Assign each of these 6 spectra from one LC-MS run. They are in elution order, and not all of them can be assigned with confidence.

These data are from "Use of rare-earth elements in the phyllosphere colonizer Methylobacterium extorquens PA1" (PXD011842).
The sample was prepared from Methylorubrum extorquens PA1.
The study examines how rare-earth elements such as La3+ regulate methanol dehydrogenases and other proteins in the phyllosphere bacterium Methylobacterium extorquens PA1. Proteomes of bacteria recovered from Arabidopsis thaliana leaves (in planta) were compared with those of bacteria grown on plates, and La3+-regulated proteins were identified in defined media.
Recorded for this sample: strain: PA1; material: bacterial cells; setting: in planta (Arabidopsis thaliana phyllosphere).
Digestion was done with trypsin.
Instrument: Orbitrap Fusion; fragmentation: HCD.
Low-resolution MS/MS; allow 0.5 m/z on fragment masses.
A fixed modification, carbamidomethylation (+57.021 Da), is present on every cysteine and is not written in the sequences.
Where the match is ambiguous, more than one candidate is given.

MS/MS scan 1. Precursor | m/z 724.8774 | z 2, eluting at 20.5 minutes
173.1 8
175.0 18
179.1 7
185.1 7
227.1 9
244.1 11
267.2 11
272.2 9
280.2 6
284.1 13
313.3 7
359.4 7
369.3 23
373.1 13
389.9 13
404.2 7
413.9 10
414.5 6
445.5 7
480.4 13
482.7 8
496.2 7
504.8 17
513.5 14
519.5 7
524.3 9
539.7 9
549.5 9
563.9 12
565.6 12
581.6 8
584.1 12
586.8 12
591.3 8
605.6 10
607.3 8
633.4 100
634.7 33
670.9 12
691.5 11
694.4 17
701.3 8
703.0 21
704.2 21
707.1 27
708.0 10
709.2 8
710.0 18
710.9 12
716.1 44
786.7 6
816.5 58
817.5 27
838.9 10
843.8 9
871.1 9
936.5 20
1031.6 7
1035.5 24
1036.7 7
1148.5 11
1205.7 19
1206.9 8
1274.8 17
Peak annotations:
175.0	y1
633.4	y7
936.5	y10
1035.5	y11
1148.5	y12
1205.7	y13
244.1	b2
414.5	b4
513.5	b5
701.3	b7
816.5	b8
1274.8	b14
272.2	y3-NH3
227.1	b2-NH3
284.1	b3-NH3
496.2	b5-NH3
1031.6	a11
716.1	prec-H2O++
817.5	b8 isotope
1036.7	y11 isotope
1206.9	y13 isotope
Top candidate: SRGIVTSDGSVTGGR - confident, 99%
Matched intensity: 46%; Protein match: Lipoprotein (TK0001_0497, A0A2N9AID5)

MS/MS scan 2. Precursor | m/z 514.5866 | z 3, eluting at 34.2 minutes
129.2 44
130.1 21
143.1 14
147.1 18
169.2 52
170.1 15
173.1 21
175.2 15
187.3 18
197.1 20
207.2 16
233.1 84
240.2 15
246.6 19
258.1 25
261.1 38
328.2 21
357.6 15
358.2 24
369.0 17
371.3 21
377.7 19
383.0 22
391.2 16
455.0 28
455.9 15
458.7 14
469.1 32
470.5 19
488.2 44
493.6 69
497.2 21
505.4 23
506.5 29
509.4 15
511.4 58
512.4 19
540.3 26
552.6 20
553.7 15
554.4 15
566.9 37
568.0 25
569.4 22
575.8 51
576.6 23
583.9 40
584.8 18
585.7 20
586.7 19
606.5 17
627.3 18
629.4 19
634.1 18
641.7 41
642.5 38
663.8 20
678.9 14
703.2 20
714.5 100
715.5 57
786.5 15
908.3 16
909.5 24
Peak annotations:
147.1	y1
488.2	y4
714.5	y6
357.6	y6++
908.3	y8
455.0	y8++
511.4	y9++
575.8	y10++
641.7	y11++
261.1	b2
258.1	y2-NH3
233.1	a2
634.1	b5 or b11++
715.5	y6 isotope
Top candidate: M[+15.9949]LMEIGHPENVQK - likely, 80%; MLM[+15.9949]EIGHPENVQK - unlikely, 20%
Protein match: Citrate synthase (gltA, A0A1S1NWJ6)

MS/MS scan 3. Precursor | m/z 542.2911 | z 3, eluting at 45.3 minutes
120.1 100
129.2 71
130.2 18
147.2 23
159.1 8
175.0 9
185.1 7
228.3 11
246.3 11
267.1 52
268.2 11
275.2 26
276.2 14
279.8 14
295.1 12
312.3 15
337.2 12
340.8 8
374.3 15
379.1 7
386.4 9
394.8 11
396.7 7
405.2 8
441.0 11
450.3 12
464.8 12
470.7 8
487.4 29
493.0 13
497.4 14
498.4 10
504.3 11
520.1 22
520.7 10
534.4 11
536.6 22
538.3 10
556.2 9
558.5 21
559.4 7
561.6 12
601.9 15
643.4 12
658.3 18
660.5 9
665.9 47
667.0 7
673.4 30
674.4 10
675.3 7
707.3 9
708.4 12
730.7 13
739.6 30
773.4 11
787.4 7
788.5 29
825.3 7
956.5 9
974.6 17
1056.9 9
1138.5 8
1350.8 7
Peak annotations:
147.2	y1
275.2	y2
374.3	y3
487.4	y4
558.5	y5
279.8	y5++
673.4	y6
788.5	y7
394.8	y7++
974.6	y9
601.9	y11++
665.9	y12++
739.6	y13++
295.1	b2
538.3	b4
708.4	b6
534.4	b9++
1138.5	b10
1350.8	b12
129.2	y1-H2O
450.3	y8-H2O++
956.5	y9-H2O
405.2	b3-H2O
267.1	a2
536.6	prec-H2O+++
120.1	imm F
559.4	y5 isotope
674.4	y6 isotope
Top candidate: FFKDLGEDDALVKK - confident, 99%
Matched intensity: 63%

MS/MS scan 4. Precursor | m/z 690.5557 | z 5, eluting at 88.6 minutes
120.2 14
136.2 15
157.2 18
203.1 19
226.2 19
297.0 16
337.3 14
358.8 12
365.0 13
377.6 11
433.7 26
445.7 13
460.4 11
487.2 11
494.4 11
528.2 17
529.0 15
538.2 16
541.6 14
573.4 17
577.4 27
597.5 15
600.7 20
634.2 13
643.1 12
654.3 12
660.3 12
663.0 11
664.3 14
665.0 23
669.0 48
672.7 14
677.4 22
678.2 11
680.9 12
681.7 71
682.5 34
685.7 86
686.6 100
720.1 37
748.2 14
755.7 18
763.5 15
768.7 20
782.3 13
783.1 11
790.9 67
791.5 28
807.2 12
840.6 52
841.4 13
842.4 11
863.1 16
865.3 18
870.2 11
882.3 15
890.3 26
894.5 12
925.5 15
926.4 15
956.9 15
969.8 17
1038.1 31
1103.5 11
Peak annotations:
573.4	y4
528.2	y9++
634.2	y11++
720.1	y13++
755.7	y14++
840.6	y16++
890.3	y17++
1038.1	y20++
686.6	b8
969.8	b11
136.2	imm Y
Top candidate: ANAGDAEGLVALYEPQAVVAAGDIVATGHDEIRR - probable, 90%
Matched intensity: 25%

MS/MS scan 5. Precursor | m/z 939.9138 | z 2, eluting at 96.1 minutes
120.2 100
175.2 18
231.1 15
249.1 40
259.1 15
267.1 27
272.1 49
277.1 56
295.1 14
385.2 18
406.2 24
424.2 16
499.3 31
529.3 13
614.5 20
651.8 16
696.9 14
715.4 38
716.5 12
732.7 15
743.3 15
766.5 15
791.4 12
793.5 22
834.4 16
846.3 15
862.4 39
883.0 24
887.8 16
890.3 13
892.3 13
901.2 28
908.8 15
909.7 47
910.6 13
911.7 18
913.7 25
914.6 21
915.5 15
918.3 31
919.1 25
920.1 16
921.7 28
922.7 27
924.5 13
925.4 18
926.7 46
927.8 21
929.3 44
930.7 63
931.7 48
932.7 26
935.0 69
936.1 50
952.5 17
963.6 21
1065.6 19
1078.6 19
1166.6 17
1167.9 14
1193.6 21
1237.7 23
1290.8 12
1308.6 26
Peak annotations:
175.2	y1
272.1	y2
385.2	y3
499.3	y4
715.4	y6
862.4	y7
963.6	y8
1078.6	y9
1193.6	y10
1308.6	y11
277.1	b2
424.2	b3
259.1	b2-H2O
406.2	b3-H2O
249.1	a2
930.7	prec-H2O++
120.2	imm F
716.5	y6 isotope
Top candidate: EFFFDDDTFTDNLPR - confident, 99%
Matched intensity: 37%; Protein match: Hopanoid biosynthesis associated radical SAM protein HpnJ (hpnJ, A0A1S1P5S0)

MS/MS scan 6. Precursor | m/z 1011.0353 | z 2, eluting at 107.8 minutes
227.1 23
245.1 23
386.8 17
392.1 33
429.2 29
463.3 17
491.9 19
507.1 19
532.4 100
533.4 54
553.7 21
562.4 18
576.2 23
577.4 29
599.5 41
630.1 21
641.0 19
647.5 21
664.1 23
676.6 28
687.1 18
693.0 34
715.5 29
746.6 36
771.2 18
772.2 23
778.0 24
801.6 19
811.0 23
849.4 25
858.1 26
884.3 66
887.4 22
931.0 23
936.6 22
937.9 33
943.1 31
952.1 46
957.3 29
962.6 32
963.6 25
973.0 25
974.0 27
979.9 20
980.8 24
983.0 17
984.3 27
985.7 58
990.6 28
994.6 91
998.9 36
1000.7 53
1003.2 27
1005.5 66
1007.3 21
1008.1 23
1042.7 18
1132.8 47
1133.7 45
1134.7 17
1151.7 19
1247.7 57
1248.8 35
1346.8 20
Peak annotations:
532.4	y4
746.6	y6
962.6	y8
1132.8	y10
1247.7	y11
1346.8	y12
429.2	b4
647.5	a6
963.6	y8 isotope
1248.8	y11 isotope
Top candidate: ALDEFVVDGIDTTLPLFR - probable, 90%
Matched intensity: 20%; Protein match: Biotin carboxylase (accC, A0A1S1P342)